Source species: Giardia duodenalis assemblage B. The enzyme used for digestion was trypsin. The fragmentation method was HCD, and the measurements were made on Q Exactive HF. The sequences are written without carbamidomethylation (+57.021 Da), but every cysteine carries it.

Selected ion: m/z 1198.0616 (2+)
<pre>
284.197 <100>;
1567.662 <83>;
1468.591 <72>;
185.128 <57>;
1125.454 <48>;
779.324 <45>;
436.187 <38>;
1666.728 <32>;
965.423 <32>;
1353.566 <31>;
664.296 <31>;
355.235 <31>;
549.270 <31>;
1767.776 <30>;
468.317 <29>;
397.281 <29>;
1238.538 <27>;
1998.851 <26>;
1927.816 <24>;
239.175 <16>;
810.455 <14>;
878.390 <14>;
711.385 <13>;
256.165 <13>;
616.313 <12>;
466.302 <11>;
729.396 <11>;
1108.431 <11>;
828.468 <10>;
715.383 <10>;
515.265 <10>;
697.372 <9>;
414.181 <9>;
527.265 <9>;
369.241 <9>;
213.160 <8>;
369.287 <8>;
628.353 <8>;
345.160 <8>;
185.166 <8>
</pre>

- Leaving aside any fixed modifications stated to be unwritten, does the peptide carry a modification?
  No modifications to list.

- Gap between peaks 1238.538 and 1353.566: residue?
  The gap equals 115.028 and corresponds to aspartate (D), which has a residue mass of 115.027.

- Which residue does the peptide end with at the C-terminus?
  Residue: lysine (K).

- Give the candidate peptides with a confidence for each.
  ALVIACTVVDDICSVDDLCEK (confidence 0.99)

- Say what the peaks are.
  185.13: b_2
185.17: internal LV-CO
213.16: internal LV
284.20: b_3
345.16: internal IAC
369.29: a_4
397.28: b_4
436.19: y_3
468.32: b_5
549.27: y_4
628.35: b_6
664.30: y_5
711.39: b_7-H2O
729.40: b_7
779.32: y_6
810.46: b_8-H2O
828.47: b_8
878.39: y_7
965.42: y_8
1108.43: y_9-NH3
1125.45: y_9
1238.54: y_10
1353.57: y_11
1468.59: y_12
1567.66: y_13
1666.73: y_14
1767.78: y_15
1927.82: y_16
1998.85: y_17

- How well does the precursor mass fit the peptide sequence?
  Error -1.3 ppm vs. calculated m/z 1198.0631.

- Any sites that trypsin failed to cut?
  Count: 0.

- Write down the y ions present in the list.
  y3, y4, y5, y6, y7, y8, y9, y10, y11, y12, y13, y14, y15, y16 and y17.